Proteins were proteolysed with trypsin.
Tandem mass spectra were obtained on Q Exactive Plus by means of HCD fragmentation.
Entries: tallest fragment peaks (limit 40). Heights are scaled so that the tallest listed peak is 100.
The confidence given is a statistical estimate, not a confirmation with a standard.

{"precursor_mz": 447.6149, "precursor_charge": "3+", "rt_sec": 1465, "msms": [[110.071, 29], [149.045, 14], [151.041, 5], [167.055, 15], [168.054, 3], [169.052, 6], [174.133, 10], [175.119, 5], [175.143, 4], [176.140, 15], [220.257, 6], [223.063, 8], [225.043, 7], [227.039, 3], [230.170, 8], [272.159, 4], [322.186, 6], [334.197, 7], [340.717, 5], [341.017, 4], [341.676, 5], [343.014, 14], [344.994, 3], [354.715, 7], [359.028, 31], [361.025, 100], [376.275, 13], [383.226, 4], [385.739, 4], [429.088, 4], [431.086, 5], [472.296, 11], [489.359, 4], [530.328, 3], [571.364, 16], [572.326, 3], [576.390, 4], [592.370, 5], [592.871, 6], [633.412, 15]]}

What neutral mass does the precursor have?
First m/z − 1.00728, then × 3: 1339.823 Da.

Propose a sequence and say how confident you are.
- [TMT6plex]-IEVHGSIK[TMT6plex] (prob. 0.99)

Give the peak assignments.
imm H (110.071), intact tag (230.170), b4++ (354.715), y1 (376.275), b5++ (383.226), y5++ (385.739), b2 (472.296), y2 (489.359), b3 (571.364), y3 (576.390), y4 (633.412)

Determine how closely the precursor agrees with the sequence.
The error is 0.0 ppm relative to the theoretical m/z of 447.6149.

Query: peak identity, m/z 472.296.
The ion b2 gives the peak at m/z 472.296; it corresponds to the first 2 residues (IE), charge 1+.

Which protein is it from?
DUF6844 domain-containing protein (E8L03_15725, A0ABX6NI89), residues 499 to 506 (shared; other genes: 1).